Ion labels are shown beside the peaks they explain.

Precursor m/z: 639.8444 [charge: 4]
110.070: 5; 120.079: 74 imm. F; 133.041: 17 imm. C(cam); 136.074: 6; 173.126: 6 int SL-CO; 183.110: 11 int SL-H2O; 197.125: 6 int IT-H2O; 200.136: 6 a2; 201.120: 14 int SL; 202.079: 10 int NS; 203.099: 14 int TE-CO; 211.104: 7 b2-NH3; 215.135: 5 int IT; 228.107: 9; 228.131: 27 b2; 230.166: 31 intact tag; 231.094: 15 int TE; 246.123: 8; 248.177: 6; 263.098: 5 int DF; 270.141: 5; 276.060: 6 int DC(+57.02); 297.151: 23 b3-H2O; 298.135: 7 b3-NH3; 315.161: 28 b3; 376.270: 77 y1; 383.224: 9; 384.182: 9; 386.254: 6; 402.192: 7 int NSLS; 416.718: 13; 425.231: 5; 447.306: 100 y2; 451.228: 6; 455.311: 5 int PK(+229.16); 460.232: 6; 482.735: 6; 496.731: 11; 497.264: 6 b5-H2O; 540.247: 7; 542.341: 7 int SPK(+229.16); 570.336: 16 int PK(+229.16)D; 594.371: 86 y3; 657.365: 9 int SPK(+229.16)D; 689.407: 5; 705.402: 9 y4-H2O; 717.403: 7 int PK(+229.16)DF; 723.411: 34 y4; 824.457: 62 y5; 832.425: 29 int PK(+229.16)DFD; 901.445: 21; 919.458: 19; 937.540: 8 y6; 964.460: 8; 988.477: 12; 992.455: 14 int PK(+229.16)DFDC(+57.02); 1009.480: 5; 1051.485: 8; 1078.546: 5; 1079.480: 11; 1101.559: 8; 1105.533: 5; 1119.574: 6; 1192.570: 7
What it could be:
1. INSLSPK(+229.16)DFDC(+57.02)IITEFAK(+229.16), probability 90%
Molecular formula: C110[13C]8H188N24[15N]2O34S | Calculated monoisotopic mass: 2555.3711 Da | Explained intensity: 77% | Bond coverage: 8 of 17 | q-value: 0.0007 | Precursor neutral mass: 2555.348 Da | Residues whose order the peaks leave open: I1-N2, L4-I12

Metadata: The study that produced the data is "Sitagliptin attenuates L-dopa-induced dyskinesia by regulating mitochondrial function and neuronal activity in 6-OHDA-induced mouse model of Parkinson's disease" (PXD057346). In terms of species, the sample is from Mus musculus. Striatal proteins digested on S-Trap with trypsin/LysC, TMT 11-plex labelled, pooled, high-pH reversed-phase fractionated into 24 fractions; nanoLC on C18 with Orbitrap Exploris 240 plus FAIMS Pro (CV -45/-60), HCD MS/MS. Conditions of this sample: run type: fraction series; material: striatum; mixed conditions: vehicle + L-dopa and sitagliptin + L-dopa; fraction: fraction 07. Digestion protease: trypsin. The instrument in this experiment was Orbitrap Exploris 240; ions were fragmented by HCD.